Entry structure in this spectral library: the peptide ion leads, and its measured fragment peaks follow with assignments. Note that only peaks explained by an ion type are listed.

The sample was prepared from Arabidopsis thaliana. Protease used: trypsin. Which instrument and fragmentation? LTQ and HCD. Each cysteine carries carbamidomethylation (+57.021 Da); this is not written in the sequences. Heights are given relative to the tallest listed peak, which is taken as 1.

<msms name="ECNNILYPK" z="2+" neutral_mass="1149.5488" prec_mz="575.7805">
<mz>102.055 129.102 130.086 133.043 136.075 147.113 226.154 229.094 244.165 272.069 290.079 342.174 386.111 407.228 455.258 500.153 520.313 613.238 633.395 747.435 861.482</mz>
<I>0.068 0.244 0.089 0.063 0.136 0.264 0.145 0.072 1.000 0.131 0.049 0.064 0.058 0.337 0.059 0.123 0.114 0.202 0.054 0.036 0.105</I>
<annotation>"a1" "y1-H2O" "y1-NH3" "imm(C(cam))" "imm(Y)" "y1" "y2-H2O" "int NN" "y2" "b2-H2O" "b2" "int NNI" "b3-H2O" "y3" "int NNIL" "b4-H2O" "y4" "b5-H2O" "y5" "y6" "y7"</annotation>
</msms>
Conf.: confident, 99%

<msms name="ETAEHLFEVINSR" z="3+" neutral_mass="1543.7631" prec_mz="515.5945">
<mz>102.055 110.071 120.081 175.119 332.162 359.168 376.193 489.278 550.223 588.345 663.308 717.390 810.377 864.464 939.419</mz>
<I>0.234 0.329 1.000 0.254 0.355 0.093 0.511 0.572 0.246 0.293 0.241 0.148 0.113 0.091 0.230</I>
<annotation>"a1" "imm(H)" "imm(F)" "y1" "b6-H2O²⁺" "y3-NH3" "y3" "y4" "b5-H2O" "y5" "b6-H2O" "y6" "b7-H2O" "y7" "b8-H2O"</annotation>
</msms>
Conf.: confident, 99%